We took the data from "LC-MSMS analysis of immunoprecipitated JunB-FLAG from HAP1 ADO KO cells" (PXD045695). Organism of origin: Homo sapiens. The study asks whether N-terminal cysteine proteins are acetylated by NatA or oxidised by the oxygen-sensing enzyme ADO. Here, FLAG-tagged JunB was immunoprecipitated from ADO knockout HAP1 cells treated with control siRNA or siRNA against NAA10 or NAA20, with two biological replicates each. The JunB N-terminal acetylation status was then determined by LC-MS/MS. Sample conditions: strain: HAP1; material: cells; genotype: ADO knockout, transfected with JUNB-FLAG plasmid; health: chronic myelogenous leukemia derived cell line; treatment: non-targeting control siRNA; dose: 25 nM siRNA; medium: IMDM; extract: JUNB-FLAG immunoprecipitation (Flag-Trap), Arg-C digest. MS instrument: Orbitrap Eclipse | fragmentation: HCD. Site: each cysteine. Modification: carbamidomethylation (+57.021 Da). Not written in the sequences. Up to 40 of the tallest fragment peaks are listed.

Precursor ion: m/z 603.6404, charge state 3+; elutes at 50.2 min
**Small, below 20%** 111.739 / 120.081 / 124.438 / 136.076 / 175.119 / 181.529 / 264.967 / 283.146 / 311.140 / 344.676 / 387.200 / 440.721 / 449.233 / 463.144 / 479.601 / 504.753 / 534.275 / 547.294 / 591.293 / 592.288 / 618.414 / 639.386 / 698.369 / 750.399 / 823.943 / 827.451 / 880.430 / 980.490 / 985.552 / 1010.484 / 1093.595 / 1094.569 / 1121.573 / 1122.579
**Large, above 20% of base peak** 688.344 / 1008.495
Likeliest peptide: YFLREGNQIPGFPDR
Assignment confidence: 99%
Modifications: none
Chemical formula: C83H121N23O23
Calculated monoisotopic mass: 1807.9006 Da
Precursor error: -0.7 ppm
Share of listed intensity explained: 70%
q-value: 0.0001
Stretches of unproven order: Y1-F2, L3-N7, P13-D14
Fragment matches: 688.34 -> y6; 1008.50 -> b8; 344.68 -> y6++; 504.75 -> b8++; 591.29 -> y5; 880.43 -> b7; 311.14 -> b2; 283.15 -> a2; 136.08 -> Imm-Y; 1122.58 -> b9 isotope; 387.20 -> y3; 1121.57 -> b9; 120.08 -> Imm-F; 175.12 -> y1; 440.72 -> b7++; 534.28 -> y4